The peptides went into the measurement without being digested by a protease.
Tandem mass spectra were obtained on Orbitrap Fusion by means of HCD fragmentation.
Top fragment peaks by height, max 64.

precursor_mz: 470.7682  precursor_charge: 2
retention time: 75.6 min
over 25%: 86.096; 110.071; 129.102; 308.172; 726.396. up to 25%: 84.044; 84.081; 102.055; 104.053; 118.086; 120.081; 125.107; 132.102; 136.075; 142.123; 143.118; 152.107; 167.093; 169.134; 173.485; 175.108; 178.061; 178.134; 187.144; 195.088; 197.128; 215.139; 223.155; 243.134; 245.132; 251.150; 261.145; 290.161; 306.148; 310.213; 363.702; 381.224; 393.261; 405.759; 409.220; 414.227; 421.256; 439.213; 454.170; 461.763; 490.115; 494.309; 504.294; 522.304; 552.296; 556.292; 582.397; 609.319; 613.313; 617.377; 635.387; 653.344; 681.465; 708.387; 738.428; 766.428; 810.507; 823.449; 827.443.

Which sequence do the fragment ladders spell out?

The precursor has m/z 470.7682 and charge 2+, which gives a neutral mass of 939.522 Da.

y series, read from the C-terminus, beginning at water plus a proton (19.018):
y1 118.086: +99.068 = V
y2 175.108: +57.022 = G
y3 306.148: +131.040 = M
y5 556.292: +250.144 = a gap, perhaps H + L/I
y6 613.313: +57.021 = G
y7 726.396: +113.083 = L/I
y8 827.443: +101.047 = T
What remains between the final y ion and the whole peptide (MH+)? 113.09 = L/I

The b ladder begins at 1.007 (a proton) and is read from the N-terminus:
b2 215.139: +214.132 = a gap, perhaps L/I + T
b(n) 522.304: +307.165 = a stretch of undetermined residues
b(n) 635.387: +113.083 = L/I
b(n) 766.428: +131.041 = M
b(n) 823.449: +57.021 = G
Mass difference, last b ion to MH+ minus H2O: 99.07 = V

Between the cleavages of b 522.304 and y 556.292, by the precursor mass: 137.06 = H

The peptide comes out as LTLGHLMGV, calculated mass 939.521 Da. Note that the steps do not separate L from I.

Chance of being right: 99%
Peaks accounted for:
118.086,y1+
175.108,y2+
306.148,y3+
556.292,y5+
613.313,y6+
726.396,y7+
363.702,y7++
827.443,y8+
414.227,y8++
215.139,b2+
522.304,b5+
635.387,b6+
766.428,b7+
823.449,b8+
197.128,b2-H2O+
310.213,b3-H2O+
504.294,b5-H2O+
617.377,b6-H2O+
187.144,a2+
494.309,a5+
738.428,a7+
461.763,p-H2O++
167.093,GH-CO internal
195.088,GH internal
223.155,HL-CO internal
245.132,LM internal
251.150,HL internal
308.172,LGH internal
409.220,TLGH internal
421.256,LGHL internal
439.213,GHLM internal
86.096,L/I immonium
104.053,M immonium
110.071,H immonium